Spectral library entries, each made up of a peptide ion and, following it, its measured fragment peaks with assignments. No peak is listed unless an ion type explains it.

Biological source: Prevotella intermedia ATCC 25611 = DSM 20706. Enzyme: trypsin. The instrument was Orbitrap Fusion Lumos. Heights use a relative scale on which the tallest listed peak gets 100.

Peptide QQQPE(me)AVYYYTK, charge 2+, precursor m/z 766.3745
<peaks>
101.071: 25 (a1),
129.102: 14 (y1-H2O),
136.075: 27 (immonium Y),
147.112: 17 (y1),
213.123: 10 (PE(me)-CO internal),
239.114: 29 (b2-H2O),
240.098: 50 (b2-NH3),
241.117: 13 (PE(me) internal),
248.160: 30 (y2),
257.124: 39 (b2),
312.155: 18 (PE(me)A internal),
327.134: 10 (YY internal),
367.172: 24 (b3-H2O),
368.157: 23 (b3-NH3),
411.223: 36 (y3),
574.287: 56 (y4),
608.270: 11 (b5-NH3),
737.351: 51 (y5),
757.369: 43 (parent-H2O 2+),
777.390: 15 (b7-H2O),
836.421: 15 (y6),
907.454: 31 (y7),
940.452: 14 (b8-H2O),
1050.511: 16 (y8),
1103.511: 13 (b9-H2O),
1147.564: 100 (y9),
1258.600: 12 (y10-NH3)
</peaks>
Confidence in the match: probable

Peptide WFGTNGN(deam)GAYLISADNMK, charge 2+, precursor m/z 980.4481
<peaks>
159.091: 25 (immonium W),
278.153: 15 (y2),
306.159: 47 (a2),
334.154: 19 (b2),
490.202: 29 (y4-NH3),
507.222: 18 (y4),
578.262: 19 (y5),
665.292: 100 (y6),
778.377: 44 (y7),
891.457: 33 (y8),
1054.521: 30 (y9),
1182.578: 22 (y11),
1354.636: 19 (y13),
1468.676: 18 (y14),
1469.668: 20 (y14 M+1),
1626.734: 24 (y16)
</peaks>
Confidence in the match: probable
Other contenders: WFGTN(deam)GNGAYLISADNMK (unlikely)